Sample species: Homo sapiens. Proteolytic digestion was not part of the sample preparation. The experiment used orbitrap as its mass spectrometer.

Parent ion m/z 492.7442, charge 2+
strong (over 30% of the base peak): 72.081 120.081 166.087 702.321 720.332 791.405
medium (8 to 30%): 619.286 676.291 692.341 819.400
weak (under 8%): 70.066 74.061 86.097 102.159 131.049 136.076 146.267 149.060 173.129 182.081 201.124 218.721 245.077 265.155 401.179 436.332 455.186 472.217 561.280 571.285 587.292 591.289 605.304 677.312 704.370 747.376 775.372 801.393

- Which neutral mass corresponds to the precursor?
  Using (m/z − 1.00728) × 2, the mass is 983.474 Da.

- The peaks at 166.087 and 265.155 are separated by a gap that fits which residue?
  The gap amounts to 99.068; the matching residue is valine (V) at residue mass 99.068.

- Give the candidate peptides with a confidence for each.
  DERAFTVF (99%)

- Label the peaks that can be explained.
  m/z 72.081: immonium V
m/z 74.061: immonium T
m/z 120.081: immonium F
m/z 166.087: y1
m/z 173.129: int(TV-CO)
m/z 201.124: int(TV)
m/z 245.077: b2
m/z 265.155: y2
m/z 401.179: b3
m/z 455.186: b4-NH3
m/z 472.217: b4
m/z 591.289: a5
m/z 619.286: b5
m/z 692.341: a6
m/z 702.321: b6-H2O
m/z 720.332: b6
m/z 791.405: a7
m/z 801.393: b7-H2O
m/z 819.400: b7

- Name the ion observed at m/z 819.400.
  m/z 819.400 corresponds to b7, i.e. the first 7 residues (DERAFTV), charge 1+.

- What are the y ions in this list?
  y1 and y2.

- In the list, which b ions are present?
  b2, b3, b4, b5, b6 and b7.